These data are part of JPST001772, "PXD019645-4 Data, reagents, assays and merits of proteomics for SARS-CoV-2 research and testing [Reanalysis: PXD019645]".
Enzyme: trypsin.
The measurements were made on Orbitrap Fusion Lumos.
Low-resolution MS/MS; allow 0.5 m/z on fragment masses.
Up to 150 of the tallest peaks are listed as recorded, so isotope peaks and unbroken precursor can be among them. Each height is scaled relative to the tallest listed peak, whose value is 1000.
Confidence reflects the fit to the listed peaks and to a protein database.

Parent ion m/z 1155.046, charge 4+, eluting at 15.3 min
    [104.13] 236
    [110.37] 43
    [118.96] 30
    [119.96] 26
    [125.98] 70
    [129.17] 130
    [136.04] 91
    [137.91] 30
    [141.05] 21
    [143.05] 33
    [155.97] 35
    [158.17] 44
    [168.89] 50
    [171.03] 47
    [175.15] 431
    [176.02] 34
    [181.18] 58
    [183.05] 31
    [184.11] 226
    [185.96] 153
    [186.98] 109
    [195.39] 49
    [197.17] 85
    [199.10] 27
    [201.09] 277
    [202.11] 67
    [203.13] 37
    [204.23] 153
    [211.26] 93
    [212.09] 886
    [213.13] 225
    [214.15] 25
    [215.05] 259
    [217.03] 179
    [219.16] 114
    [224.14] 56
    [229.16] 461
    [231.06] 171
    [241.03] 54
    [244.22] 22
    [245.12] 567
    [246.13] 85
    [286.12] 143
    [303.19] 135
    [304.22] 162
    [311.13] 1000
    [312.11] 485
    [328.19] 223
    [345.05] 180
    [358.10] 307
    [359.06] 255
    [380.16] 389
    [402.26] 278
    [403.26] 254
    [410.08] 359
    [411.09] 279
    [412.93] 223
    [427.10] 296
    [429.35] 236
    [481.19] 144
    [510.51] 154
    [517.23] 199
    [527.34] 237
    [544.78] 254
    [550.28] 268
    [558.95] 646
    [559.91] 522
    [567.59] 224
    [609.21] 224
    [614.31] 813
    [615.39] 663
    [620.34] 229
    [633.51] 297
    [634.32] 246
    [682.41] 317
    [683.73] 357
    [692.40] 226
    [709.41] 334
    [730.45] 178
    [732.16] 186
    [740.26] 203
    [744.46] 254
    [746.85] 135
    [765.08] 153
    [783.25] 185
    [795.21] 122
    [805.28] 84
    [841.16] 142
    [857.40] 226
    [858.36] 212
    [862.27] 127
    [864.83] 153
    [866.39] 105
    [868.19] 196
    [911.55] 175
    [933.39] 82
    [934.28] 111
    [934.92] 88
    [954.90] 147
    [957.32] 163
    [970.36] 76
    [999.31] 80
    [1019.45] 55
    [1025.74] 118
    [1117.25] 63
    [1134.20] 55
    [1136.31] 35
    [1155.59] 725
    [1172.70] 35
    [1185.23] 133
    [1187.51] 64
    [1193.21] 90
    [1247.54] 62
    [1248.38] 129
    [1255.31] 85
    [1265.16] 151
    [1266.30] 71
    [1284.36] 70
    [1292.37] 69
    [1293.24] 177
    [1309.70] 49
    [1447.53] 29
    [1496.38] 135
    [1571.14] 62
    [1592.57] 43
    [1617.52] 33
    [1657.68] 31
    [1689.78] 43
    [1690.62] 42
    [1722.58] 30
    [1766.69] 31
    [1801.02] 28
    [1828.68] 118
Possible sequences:
#1 EIHFQDYNSMVIDEVTLPNVVANSTLEDEENDVNEPDVKR | very likely, 90%
Monoisotopic mass: 4616.1501 Da
Share of listed intensity explained: 20%
Cleavages seen: 13 of 39
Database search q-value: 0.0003
Fragment assignments: 175.15: y1; 303.19: y2; 402.26: y3; 517.23: y4; 614.31: y5; 857.40: y7; 429.35: y7++; 1292.37: y23++; 380.16: b3; 527.34: b4; 328.19: b5++; 933.39: b7; 633.51: b10++; 1592.57: b13; 158.17: y1-NH3; 286.12: y2-NH3; 1247.54: b10-H2O; 1248.38: b10-NH3; 215.05: a2; 1019.45: a8; 104.13: immonium M; 136.04: immonium Y